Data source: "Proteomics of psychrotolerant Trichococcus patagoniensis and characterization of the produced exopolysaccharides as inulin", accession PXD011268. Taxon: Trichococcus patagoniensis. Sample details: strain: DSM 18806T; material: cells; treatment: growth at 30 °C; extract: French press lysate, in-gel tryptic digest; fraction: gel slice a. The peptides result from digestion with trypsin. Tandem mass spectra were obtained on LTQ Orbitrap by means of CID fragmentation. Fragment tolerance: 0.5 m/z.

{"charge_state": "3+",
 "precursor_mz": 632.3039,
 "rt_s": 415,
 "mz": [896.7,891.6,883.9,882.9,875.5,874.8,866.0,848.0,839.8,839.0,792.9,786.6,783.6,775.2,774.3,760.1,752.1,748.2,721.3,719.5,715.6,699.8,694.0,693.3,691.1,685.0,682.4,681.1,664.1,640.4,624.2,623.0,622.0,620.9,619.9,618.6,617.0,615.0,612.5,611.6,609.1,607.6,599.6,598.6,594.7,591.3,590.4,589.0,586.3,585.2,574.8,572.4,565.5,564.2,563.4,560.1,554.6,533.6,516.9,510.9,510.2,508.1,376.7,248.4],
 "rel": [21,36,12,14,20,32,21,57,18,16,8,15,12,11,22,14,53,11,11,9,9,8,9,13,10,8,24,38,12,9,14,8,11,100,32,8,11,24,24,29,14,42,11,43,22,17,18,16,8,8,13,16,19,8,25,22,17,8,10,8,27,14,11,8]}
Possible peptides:
* LSEQKEENGQAGNPEHK 99%
Modified residues: none | Chemical formula: C77H123N25O31 | Mass error: +4.3 ppm | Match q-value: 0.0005 | Organism: Trichococcus patagoniensis | Measured neutral mass: 1893.890 Da | Residues whose order the peaks leave open: E3-Q4, K5-G9, P14-H16
Assigned peaks:
- 508.1: b9^2
- 510.2: y4
- 572.4: b10^2
- 598.6: b11-H2O^2
- 607.6: b11^2
- 624.2: y5
- 681.1: y6
- 693.3: b13^2
- 719.5: y13^2
- 752.1: y7
- 848.0: y15^2
- 874.8: b16^2
- 891.6: y16^2